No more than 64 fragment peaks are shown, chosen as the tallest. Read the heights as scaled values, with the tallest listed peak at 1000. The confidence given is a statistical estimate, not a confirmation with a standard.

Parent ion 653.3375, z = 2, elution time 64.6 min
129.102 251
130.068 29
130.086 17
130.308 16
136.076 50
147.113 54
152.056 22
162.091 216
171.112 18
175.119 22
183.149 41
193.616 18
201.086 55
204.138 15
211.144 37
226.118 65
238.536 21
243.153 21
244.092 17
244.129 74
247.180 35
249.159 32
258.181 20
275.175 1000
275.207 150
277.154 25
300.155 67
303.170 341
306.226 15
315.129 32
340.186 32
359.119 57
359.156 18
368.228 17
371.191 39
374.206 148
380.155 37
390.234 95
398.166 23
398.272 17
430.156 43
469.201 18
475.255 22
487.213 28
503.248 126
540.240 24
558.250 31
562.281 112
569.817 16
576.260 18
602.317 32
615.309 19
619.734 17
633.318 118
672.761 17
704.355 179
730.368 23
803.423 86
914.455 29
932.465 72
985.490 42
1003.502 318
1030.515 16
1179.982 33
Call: [+26.0157]-YLAEVAAGDDKK, highly likely
Monoisotopic mass: 1304.6612 Da
Error: -0.6 ppm
Share of listed intensity explained: 82%
Bonds covered: 9 of 11
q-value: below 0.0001
Observed mass: 1304.660 Da
Peak labels: 275.175 a2, 303.170 b2, 1003.502 y10, 129.102 y1-H2O, 162.091 a1, 704.355 y7, 275.207 y2, 374.206 b3, 503.248 b4, 633.318 y6, 562.281 y5, 390.234 y3, 803.423 y8, 244.129 internal DK, 932.465 y9, 300.155 internal AEV, 359.119 internal AGDD, 201.086 internal AE, 147.113 y1, 136.076 imm(Y), 985.490 y10-H2O, 371.191 internal AEVA, 602.317 b5, 315.129 internal AAGD, 914.455 y9-H2O, 475.255 a4, 258.181 y2-NH3, 615.309 y6-H2O, 171.112 internal VA, 359.156 internal DDK, 244.092 internal AGD, 130.086 y1-NH3

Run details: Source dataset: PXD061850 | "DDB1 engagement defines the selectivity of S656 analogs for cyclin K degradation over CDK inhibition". The sample under study is from Homo sapiens. The sample: strain: OCI-AML5; material: cells. The protease used was trypsin. The peptide ions were fragmented by HCD; the mass spectrometer was Q Exactive HF.